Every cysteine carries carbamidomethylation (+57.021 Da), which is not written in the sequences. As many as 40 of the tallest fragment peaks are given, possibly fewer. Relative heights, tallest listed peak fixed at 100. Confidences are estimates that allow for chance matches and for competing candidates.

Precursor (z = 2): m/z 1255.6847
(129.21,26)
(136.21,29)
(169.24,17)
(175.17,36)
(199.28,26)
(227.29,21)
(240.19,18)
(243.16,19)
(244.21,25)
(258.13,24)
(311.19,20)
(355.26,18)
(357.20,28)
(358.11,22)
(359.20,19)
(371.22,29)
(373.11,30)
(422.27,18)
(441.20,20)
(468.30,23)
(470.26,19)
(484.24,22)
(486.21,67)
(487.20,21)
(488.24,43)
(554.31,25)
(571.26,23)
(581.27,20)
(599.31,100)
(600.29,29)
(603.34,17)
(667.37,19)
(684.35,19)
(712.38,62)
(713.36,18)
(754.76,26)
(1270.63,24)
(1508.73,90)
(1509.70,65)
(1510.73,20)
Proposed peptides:
- IIDGAELLIPM[Oxidation]AGLINKEDELAR (confidence 90%)
Modifications: oxidation on M11; Calculated mass: 2509.3462 Da; Precursor error: +3.5 ppm; Bond coverage: 8 of 22; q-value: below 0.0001; From protein: Valine--tRNA ligase (valS, Q8XCB3); Residues: 869-891; Taxon: Escherichia coli; Neutral mass: 2509.355 Da; Order not fixed by the main ion series: D3-A5, L8-E18, L21-A22
Peaks accounted for:
(129.21,26) [n/a]
(136.21,29) [n/a]
(169.24,17) [n/a]
(175.17,36) [y1]
(199.28,26) [a2]
(227.29,21) [b2]
(240.19,18) [n/a]
(243.16,19) [n/a]
(244.21,25) [n/a]
(258.13,24) [n/a]
(311.19,20) [n/a]
(355.26,18) [n/a]
(357.20,28) [n/a]
(358.11,22) [n/a]
(359.20,19) [y3]
(371.22,29) [a4]
(373.11,30) [n/a]
(422.27,18) [n/a]
(441.20,20) [n/a]
(468.30,23) [n/a]
(470.26,19) [b5]
(484.24,22) [n/a]
(486.21,67) [n/a]
(487.20,21) [n/a]
(488.24,43) [y4]
(554.31,25) [n/a]
(571.26,23) [a6]
(581.27,20) [b6-H2O]
(599.31,100) [b6]
(600.29,29) [b6 iso1]
(603.34,17) [y5]
(667.37,19) [n/a]
(684.35,19) [a7]
(712.38,62) [b7]
(713.36,18) [b7 iso1]
(754.76,26) [n/a]
(1270.63,24) [n/a]
(1508.73,90) [n/a]
(1509.70,65) [n/a]
(1510.73,20) [n/a]

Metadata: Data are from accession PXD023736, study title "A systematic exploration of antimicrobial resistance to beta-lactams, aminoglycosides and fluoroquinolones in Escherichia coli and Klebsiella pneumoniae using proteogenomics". The biological material was derived from Escherichia coli. Sample conditions: material: cell pellet; medium: Mueller-Hinton II broth; time: overnight culture. Enzyme used for proteolysis: trypsin. Spectra from Orbitrap Fusion Lumos, fragmentation method HCD. Fragments were measured at unit resolution, so match them within 0.5 m/z.